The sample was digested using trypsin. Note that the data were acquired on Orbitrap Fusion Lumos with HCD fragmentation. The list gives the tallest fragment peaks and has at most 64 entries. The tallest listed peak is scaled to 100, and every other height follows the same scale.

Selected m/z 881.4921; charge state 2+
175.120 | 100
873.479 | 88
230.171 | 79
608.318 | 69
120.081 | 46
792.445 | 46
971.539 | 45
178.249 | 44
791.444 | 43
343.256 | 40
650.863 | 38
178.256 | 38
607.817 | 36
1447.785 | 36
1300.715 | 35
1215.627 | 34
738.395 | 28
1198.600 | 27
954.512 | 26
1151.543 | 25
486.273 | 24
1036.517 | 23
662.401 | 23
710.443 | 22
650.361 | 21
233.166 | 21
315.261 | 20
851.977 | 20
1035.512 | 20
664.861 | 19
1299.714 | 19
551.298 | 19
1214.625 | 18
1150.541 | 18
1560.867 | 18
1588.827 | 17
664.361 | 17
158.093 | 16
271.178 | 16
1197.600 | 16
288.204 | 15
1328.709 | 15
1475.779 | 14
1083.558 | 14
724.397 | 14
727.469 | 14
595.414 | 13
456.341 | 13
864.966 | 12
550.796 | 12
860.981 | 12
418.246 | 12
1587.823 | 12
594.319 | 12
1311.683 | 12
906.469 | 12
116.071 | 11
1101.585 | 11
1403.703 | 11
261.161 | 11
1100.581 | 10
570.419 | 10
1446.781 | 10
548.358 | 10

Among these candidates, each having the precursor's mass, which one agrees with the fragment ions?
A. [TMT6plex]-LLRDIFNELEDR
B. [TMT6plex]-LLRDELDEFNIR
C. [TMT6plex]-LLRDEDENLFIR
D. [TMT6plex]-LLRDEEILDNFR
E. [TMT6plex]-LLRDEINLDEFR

Best fit: C
Match counts for b and y ions: 6 for A, 8 for B, 18 for C, 7 for D and 7 for E.

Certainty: 99%
Fragment ions: 120.081: Imm-F; 158.093: y1-NH3; 175.120: y1; 230.171: intact tag; 233.166: int LF-CO; 261.161: int LF; 271.178: y2-NH3; 288.204: y2; 315.261: a1; 343.256: b1; 418.246: y3-NH3; 456.341: b2; 486.273: b6++; 548.358: y4; 550.796: b7++; 595.414: b3-NH3; 607.817: b8++; 662.401: y5; 664.361: b9++; 664.861: b9++ isotope; 710.443: b4-NH3; 727.469: b4; 791.444: y6; 906.469: y7; 954.512: b6-NH3; 971.539: b6; 1035.512: y8; 1036.517: y8 isotope; 1083.558: b7-NH3; 1100.581: b7; 1101.585: b7 isotope; 1150.541: y9; 1151.543: y9 isotope; 1197.600: b8-NH3; 1214.625: b8